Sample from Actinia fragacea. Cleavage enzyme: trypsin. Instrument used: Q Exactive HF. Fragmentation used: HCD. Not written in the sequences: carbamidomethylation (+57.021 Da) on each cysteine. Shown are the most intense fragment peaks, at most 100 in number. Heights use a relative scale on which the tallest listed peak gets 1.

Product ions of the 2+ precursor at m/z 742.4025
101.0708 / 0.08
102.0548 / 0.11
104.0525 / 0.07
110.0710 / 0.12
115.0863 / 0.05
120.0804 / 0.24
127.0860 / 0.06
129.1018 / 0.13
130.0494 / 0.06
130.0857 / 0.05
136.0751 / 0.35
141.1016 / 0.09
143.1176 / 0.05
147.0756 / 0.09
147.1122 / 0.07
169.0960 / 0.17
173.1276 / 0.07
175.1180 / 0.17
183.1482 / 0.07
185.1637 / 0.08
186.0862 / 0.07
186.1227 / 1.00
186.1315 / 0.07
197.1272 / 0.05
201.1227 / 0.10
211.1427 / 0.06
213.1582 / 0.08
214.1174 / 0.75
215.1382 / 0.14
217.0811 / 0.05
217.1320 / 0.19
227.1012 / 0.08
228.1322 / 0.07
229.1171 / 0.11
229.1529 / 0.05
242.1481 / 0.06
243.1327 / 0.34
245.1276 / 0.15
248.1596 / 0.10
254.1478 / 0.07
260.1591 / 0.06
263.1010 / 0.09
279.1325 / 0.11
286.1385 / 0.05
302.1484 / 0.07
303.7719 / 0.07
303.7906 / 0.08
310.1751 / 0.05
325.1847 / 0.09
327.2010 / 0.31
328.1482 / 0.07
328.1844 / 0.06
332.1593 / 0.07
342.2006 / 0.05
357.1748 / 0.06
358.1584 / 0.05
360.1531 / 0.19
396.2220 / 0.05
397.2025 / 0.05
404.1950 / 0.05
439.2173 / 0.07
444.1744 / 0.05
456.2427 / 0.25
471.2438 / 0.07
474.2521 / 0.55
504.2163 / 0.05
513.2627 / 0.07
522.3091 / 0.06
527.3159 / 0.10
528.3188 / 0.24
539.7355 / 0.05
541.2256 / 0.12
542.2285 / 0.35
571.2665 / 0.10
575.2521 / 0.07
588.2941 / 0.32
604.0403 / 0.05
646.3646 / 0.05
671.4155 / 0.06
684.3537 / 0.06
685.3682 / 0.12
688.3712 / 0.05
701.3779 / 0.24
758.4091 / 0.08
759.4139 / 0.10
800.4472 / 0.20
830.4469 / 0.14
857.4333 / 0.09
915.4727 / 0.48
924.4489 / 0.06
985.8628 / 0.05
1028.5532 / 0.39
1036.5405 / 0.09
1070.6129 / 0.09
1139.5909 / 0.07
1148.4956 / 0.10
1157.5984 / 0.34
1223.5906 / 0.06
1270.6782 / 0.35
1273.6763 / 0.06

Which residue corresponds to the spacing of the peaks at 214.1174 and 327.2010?
That is a gap of 113.0836, so it matches leucine or isoleucine (L/I) (residue mass 113.0841).

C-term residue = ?
Residue: lysine (K).

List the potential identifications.
NVLEIDVINPETK (very high, 99%)

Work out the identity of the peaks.
102.0548 immonium E; 129.1018 y1-H2O; 130.0857 y1-NH3; 147.1122 y1; 185.1637 internal VL-CO; 186.1227 a2; 201.1227 internal ID-CO; 213.1582 internal VL; 214.1174 b2; 215.1382 internal LE-CO; 227.1012 internal PE; 228.1322 internal IN; 229.1171 internal ID; 243.1327 internal LE; 248.1596 y2; 310.1751 b3-NH3; 325.1847 internal INP; 327.2010 b3; 328.1482 internal PET; 328.1844 internal IDV; 342.2006 internal VLE; 358.1584 internal EID; 439.2173 b4-NH3; 456.2427 b4; 471.2438 internal LEID; 474.2521 y4; 571.2665 y5-NH3; 588.2941 y5; 684.3537 b6; 701.3779 y6; 800.4472 y7; 915.4727 y8; 1028.5532 y9; 1139.5909 y10-H2O; 1157.5984 y10; 1270.6782 y11

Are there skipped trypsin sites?
It has none.

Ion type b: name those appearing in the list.
b2, b3, b4 and b6.

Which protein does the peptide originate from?
Sorting nexin-3 (LOC116286972, A0A6P8GYY9, Actinia tenebrosa), residues 32 to 44.